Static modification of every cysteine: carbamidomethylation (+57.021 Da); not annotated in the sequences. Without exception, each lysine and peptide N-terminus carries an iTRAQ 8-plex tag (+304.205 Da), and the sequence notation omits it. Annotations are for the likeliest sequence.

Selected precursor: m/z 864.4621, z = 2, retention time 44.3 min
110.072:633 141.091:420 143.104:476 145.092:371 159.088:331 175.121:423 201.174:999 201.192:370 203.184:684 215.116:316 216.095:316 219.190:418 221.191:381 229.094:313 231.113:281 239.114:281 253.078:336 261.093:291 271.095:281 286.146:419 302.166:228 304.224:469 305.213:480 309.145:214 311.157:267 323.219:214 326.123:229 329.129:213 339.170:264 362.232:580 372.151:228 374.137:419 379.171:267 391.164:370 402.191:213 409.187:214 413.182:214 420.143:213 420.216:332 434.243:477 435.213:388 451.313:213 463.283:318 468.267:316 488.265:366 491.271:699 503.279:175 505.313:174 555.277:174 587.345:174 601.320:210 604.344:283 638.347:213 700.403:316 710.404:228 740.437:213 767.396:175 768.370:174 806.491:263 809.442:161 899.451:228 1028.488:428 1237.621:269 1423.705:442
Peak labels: {"y1+": 175.121, "y4+": 488.265, "y6+": 700.403, "y10+": 1237.621, "b1+": 362.232, "b2+": 491.271, "b3+": 638.347, "b5+": 899.451, "b6+": 1028.488, "y2-NH3+": 286.146, "b4-H2O+": 767.396, "a2+": 463.283, "internal-FFN": 409.187}
Candidate: GEFFNELVGQQR [very strong]
Mods: only the fixed ones
Monoisotopic mass: 1726.8945 Da
Matched intensity: 22%
Cleavages seen: 7 of 11
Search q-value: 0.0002
From protein: Integrin beta-1 (Itgb1, P49134)
Position in protein: 229-240
Species: Rattus norvegicus
Precursor neutral mass: 1726.910 Da
Order taken from the database: F4-N5, L7-V8, G9-Q11

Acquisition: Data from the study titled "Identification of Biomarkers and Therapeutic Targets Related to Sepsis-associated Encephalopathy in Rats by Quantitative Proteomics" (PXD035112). Sample species: Rattus norvegicus. Sample conditions: strain: Sprague-Dawley; material: whole brain tissue; time: 24 h after surgery; mixed groups: cecal ligation and puncture sepsis and sham surgery. The digest was prepared with trypsin. MS used: TripleTOF 5600.